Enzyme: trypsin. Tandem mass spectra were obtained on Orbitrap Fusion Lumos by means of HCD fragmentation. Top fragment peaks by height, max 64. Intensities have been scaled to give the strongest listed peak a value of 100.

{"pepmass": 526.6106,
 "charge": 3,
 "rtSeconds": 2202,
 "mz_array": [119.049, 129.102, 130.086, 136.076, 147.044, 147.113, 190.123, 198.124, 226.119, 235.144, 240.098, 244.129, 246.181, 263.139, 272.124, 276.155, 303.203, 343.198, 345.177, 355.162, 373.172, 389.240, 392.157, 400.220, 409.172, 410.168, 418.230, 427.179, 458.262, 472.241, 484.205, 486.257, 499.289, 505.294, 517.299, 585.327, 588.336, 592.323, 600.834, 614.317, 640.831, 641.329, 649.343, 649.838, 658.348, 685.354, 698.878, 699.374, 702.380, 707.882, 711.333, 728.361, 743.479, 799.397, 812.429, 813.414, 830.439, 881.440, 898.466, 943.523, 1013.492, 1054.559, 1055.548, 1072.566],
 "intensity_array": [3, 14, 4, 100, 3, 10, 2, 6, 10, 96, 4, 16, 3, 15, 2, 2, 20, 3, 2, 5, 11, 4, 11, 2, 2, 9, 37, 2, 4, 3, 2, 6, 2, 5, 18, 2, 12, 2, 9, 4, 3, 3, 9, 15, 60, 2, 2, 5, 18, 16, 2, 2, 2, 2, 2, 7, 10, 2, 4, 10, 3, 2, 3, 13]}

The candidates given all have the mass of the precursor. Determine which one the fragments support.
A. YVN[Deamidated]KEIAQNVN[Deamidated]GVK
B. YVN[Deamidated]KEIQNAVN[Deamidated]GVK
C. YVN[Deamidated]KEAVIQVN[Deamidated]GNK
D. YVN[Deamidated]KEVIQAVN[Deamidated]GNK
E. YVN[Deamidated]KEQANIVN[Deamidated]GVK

YVN[Deamidated]KEIQNAVN[Deamidated]GVK, candidate B.

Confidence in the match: 99%
Ion assignments: y1 (147.113) | y2 (246.181) | y3 (303.203) | y4 (418.230) | y5 (517.299) | y6 (588.336) | y7 (702.380) | y8 (830.439) | y9 (943.523) | y10 (1072.566) | y11++ (600.834) | y12++ (658.348) | y13++ (707.882) | b2 (263.139) | y1-H2O (129.102) | y1-NH3 (130.086) | y4-H2O (400.220) | y7-NH3 (685.354) | y8-NH3 (813.414) | y10-H2O (1054.559) | y10-NH3 (1055.548) | y11-NH3++ (592.323) | y12-H2O++ (649.343) | y12-NH3++ (649.838) | y13-H2O++ (698.878) | y13-NH3++ (699.374) | a2 (235.144) | int(N[Deamidated]K) (244.129) | int(VN[Deamidated]G) (272.124) | int(VN[Deamidated]K) (343.198) | int(N[Deamidated]KE-H2O) (355.162) | int(N[Deamidated]KE) (373.172) | int(VN[Deamidated]KE) (472.241) | int(N[Deamidated]KEI) (486.257) | int(KEIQ) (499.289) | Imm-Y (136.076)